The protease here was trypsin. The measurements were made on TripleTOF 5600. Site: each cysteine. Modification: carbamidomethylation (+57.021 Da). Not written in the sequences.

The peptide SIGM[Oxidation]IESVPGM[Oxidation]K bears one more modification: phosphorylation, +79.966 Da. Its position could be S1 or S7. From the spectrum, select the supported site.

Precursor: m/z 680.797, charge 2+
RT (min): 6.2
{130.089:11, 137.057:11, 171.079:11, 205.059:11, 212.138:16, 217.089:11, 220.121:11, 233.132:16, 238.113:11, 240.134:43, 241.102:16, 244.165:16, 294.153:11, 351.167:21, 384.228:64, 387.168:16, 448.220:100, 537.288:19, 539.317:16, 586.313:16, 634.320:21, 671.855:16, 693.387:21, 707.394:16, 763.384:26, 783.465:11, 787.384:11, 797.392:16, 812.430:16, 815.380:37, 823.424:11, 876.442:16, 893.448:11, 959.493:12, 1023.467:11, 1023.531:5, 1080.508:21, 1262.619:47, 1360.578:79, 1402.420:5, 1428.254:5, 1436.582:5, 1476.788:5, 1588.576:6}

Looking at y6 at 634.320, y8 at 876.442 and y10 at 1080.508, the match is with S1, not with S7. The modification is on S1: S[Phospho]IGM[Oxidation]IESVPGM[Oxidation]K.

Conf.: 0.99
What each peak is: y4 (448.220) | p (1360.578) | b3-H3PO4 (240.134) | b8-H3PO4 (815.380) | y10 (1080.508) | y3 (351.167) | y6 (634.320) | b4-H3PO4 (387.168) | y8 (876.442) | y2 (294.153) | y9 (1023.467)